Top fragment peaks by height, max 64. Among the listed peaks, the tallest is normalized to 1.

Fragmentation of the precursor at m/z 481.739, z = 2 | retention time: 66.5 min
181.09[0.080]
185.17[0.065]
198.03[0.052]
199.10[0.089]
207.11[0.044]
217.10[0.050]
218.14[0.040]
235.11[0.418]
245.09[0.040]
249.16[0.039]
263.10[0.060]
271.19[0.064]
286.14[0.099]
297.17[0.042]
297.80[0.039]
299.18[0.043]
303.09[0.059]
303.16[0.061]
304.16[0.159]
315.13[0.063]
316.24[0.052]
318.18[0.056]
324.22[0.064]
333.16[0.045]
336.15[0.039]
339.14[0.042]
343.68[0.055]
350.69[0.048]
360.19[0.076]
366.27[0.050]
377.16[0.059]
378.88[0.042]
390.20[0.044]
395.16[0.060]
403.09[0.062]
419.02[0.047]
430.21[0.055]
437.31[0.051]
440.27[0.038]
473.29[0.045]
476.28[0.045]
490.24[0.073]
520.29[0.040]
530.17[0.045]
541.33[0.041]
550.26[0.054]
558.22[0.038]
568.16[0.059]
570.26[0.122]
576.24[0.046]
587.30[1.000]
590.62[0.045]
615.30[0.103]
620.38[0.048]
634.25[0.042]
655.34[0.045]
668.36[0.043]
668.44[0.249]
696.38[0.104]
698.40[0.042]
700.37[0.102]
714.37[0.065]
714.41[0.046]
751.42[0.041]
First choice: DFLPWER
Estimated probability: 90%
Other possibilities: -
Mods: none; Formula: C46H63N11O12; Protein's organism: Rattus norvegicus; Precursor neutral mass: 961.463 Da; Residues whose order the peaks leave open: D1-F2, E6-R7
Matched peaks:
181.09[0.080] "?"
185.17[0.065] "?"
198.03[0.052] "?"
199.10[0.089] "?"
207.11[0.044] "?"
217.10[0.050] "?"
218.14[0.040] "?"
235.11[0.418] "a_2"
245.09[0.040] "b_2-H2O"
249.16[0.039] "?"
263.10[0.060] "b_2"
271.19[0.064] "?"
286.14[0.099] "?"
297.17[0.042] "?"
297.80[0.039] "?"
299.18[0.043] "?"
303.09[0.059] "?"
303.16[0.061] "?"
304.16[0.159] "y_2"
315.13[0.063] "?"
316.24[0.052] "?"
318.18[0.056] "?"
324.22[0.064] "?"
333.16[0.045] "?"
336.15[0.039] "?"
339.14[0.042] "?"
343.68[0.055] "?"
350.69[0.048] "y_5^2"
360.19[0.076] "?"
366.27[0.050] "?"
377.16[0.059] "?"
378.88[0.042] "?"
390.20[0.044] "?"
395.16[0.060] "?"
403.09[0.062] "?"
419.02[0.047] "?"
430.21[0.055] "?"
437.31[0.051] "?"
440.27[0.038] "?"
473.29[0.045] "?"
476.28[0.045] "?"
490.24[0.073] "y_3"
520.29[0.040] "?"
530.17[0.045] "?"
541.33[0.041] "?"
550.26[0.054] "?"
558.22[0.038] "?"
568.16[0.059] "?"
570.26[0.122] "y_4-NH3"
576.24[0.046] "?"
587.30[1.000] "y_4"
590.62[0.045] "?"
615.30[0.103] "?"
620.38[0.048] "?"
634.25[0.042] "?"
655.34[0.045] "?"
668.36[0.043] "?"
668.44[0.249] "?"
696.38[0.104] "?"
698.40[0.042] "?"
700.37[0.102] "y_5"
714.37[0.065] "?"
714.41[0.046] "?"
751.42[0.041] "?"

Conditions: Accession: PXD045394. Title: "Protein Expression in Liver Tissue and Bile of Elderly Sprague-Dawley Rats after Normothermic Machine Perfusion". This one is from Rattus norvegicus. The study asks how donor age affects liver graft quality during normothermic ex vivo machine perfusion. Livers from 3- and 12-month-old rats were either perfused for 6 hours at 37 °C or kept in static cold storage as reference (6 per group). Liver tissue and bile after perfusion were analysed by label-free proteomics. Conditions of this sample: strain: Sprague-Dawley; material: liver tissue. Proteins were digested with trypsin. The instrument used was impact II.